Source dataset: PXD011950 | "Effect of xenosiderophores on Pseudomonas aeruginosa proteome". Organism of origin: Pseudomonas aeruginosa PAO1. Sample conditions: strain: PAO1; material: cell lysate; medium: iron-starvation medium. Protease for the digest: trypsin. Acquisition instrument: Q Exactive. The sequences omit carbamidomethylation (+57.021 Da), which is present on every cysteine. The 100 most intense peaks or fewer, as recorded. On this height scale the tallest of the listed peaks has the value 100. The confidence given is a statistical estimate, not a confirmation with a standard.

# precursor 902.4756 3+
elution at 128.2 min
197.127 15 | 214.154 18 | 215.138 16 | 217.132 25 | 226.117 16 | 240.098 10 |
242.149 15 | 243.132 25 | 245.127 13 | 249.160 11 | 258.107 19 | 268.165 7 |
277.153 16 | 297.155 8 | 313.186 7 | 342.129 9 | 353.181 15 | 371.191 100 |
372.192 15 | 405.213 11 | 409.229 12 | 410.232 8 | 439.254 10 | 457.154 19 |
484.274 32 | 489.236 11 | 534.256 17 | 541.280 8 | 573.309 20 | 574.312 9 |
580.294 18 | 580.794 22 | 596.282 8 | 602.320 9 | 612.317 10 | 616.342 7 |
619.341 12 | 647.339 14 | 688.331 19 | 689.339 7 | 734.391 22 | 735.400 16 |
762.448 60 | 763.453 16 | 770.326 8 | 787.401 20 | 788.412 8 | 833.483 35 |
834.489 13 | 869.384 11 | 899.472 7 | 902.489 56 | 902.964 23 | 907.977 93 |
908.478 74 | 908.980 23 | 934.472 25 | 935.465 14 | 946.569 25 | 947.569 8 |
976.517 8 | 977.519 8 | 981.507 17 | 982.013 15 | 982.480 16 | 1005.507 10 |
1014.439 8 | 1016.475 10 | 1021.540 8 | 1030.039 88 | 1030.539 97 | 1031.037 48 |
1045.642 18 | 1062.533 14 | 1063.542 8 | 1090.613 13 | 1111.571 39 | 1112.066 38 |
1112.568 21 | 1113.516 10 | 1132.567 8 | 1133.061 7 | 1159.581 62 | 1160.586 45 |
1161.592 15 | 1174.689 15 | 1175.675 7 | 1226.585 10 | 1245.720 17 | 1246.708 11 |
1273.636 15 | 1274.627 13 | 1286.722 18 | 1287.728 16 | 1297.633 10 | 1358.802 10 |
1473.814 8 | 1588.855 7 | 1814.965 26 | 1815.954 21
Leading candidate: IEQLYPFPEDDLAEVLAPYKNLK
Confidence: 99%
Monoisotopic mass: 2704.4000 Da; Matched intensity: 65%; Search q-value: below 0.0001; Protein: 2-oxoglutarate dehydrogenase E1 component (sucA, Q9I3D3); Neutral mass: 2704.405 Da; Order not shown by the fragments: I1-E2, P8-E9, P18-K23
Annotated peaks:
214.15  int QL-CO
215.14  a2
217.13  int PF-CO
240.10  int EQ-H2O
242.15  int QL
243.13  b2
245.13  int PF
249.16  int LY-CO
258.11  int EQ
277.15  int LY
342.13  int PED
353.18  b3-H2O
371.19  b3
372.19  b3 13C
405.21  int QLY
457.15  int PEDD
484.27  b4
534.26  int EQLY
616.34  int PYKNL
619.34  a5
647.34  b5
762.45  y6
763.45  y6 13C
833.48  y7
834.49  y7 13C
899.47  y16-NH3^2
907.98  y16^2
908.48  y16^2 13C
908.98  y16^2 13C2
946.57  y8
947.57  y8 13C
981.51  y17^2
982.01  y17^2 13C
1021.54  y18-NH3^2
1030.04  y18^2
1030.54  y18^2 13C
1031.04  y18^2 13C2
1045.64  y9
1111.57  y19^2
1112.07  y19^2 13C
1112.57  y19^2 13C2
1159.58  y20-NH3^2
1174.69  y10
1245.72  y11
1358.80  y12
1473.81  y13
1588.86  y14
1814.97  y16
1815.95  y16 13C